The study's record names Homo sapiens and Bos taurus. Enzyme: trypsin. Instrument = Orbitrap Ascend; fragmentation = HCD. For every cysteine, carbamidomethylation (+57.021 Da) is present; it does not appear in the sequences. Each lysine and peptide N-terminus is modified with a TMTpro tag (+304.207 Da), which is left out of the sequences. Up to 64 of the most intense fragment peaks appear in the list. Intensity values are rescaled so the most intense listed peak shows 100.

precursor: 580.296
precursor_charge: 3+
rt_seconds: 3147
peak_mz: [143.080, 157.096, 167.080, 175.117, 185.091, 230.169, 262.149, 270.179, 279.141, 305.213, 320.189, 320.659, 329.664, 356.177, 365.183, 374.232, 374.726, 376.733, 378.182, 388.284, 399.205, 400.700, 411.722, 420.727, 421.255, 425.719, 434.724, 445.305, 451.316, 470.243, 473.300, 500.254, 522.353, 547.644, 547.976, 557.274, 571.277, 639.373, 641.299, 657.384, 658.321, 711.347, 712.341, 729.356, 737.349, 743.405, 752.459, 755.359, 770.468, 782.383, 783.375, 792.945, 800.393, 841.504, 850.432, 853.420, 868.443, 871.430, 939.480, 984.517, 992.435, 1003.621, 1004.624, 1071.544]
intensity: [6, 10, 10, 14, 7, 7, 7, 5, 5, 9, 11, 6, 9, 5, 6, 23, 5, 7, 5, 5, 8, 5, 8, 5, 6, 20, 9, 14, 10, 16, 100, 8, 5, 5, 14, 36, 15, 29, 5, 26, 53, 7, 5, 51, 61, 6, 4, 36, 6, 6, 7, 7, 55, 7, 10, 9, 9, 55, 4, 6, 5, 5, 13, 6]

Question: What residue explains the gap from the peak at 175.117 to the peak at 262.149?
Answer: The peaks are 87.032 apart, matching serine (S) with residue mass 87.032.

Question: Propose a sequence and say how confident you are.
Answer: S(ph)VPSIAAATGTHSR - 0.99

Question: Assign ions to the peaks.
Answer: AA internal at 143.080 | PS-CO internal at 157.096 | PS-H2O internal at 167.080 | y1 at 175.117 | PS internal at 185.091 | y2 at 262.149 | y5++ at 279.141 | cleaved tag at 305.213 | y6-H2O++ at 320.659 | y6++ at 329.664 | y7-H2O++ at 356.177 | y7++ at 365.183 | y3 at 399.205 | y8++ at 400.700 | b2-H3PO4 at 473.300 | y4 at 500.254 | y5 at 557.274 | b2 at 571.277 | y6-NH3 at 641.299 | b4-H3PO4 at 657.384 | y6 at 658.321 | y7-H2O at 711.347 | y7 at 729.356 | b4-H2O at 737.349 | b4 at 755.359 | b5-H3PO4 at 770.468 | y8-H2O at 782.383 | y8-NH3 at 783.375 | y8 at 800.393 | b6-H3PO4 at 841.504 | b5-H2O at 850.432 | y9-H2O at 853.420 | b5 at 868.443 | y9 at 871.430 | b6 at 939.480 | y10 at 984.517 | y11 at 1071.544

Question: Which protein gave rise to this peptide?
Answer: Angiomotin-like protein 1 (AMOTL1, Q8IY63, Homo sapiens), residues 793 to 806; number of other genes with the same peptide: 1.